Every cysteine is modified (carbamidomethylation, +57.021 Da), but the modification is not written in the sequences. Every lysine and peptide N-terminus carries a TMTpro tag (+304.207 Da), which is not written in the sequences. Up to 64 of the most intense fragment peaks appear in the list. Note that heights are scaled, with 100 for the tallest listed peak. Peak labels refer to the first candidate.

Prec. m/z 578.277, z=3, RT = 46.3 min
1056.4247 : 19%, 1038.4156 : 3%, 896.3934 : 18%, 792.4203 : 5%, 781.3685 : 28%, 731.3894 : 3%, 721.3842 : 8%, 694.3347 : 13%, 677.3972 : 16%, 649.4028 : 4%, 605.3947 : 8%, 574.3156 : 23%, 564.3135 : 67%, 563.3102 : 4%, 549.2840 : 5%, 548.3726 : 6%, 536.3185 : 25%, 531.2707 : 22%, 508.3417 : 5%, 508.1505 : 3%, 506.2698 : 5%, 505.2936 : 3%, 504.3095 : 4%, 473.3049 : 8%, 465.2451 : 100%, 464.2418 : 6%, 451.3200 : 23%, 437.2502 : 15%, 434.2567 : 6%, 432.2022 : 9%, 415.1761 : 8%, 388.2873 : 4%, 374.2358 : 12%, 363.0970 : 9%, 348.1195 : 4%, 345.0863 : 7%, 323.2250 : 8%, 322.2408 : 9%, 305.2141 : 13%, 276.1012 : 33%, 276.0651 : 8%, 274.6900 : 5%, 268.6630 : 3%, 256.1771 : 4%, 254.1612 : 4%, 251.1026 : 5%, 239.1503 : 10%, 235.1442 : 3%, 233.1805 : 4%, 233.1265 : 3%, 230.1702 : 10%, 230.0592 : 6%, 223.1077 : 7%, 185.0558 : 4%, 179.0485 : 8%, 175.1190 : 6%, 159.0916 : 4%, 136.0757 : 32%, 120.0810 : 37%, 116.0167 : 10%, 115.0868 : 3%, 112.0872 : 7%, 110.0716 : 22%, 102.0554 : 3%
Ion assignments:
ion	m/z
y1 +C	179.0485
y2 +P	276.1012
y3 +R	432.2022
y4 +V	531.2707
y5 +Y	694.3347
y6 +S	781.3685
y7 +D	896.3934
y8 +C	1056.4247
b1 +C	465.2451
b2 +V	564.3135
b3 +I	677.3972
y3-NH3	415.1761
y8-H2O	1038.4156
a1	437.2502
a2	536.3185
a3	649.4028
SY-CO internal	223.1077
SY internal	251.1026
RP internal	254.1612
VR internal	256.1771
CD internal	276.0651
CDS-H2O internal	345.0863
CDS internal	363.0970
SYVR internal	506.2698
imm R-NH3	112.0872
imm Y	136.0757
whole tag	305.2141
Proposed sequence: CVICDSYVRPC
Conf.: high
Not ruled out: -
Formula: C66[13C]7H118N18[15N]2O22S3
Calculated mass: 1731.8067 Da
Explained intensity: 63%
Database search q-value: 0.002
Protein: PHD finger-like domain-containing protein 5A (PHF5A, Q7RTV0)
Location: 30-40
Neutral mass: 1731.809 Da
Residues whose order the peaks leave open: none

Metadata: The sample analysed here came from Homo sapiens. PC3 cells treated with gemfibrozil or DMSO, heat-challenged at several temperatures, soluble proteins digested, TMT16 labelled and pooled per temperature, fractionated offline, analysed on a Q Exactive. The sample: strain: PC3; fraction: 8. The digest was prepared with trypsin. Setup: Q Exactive, HCD.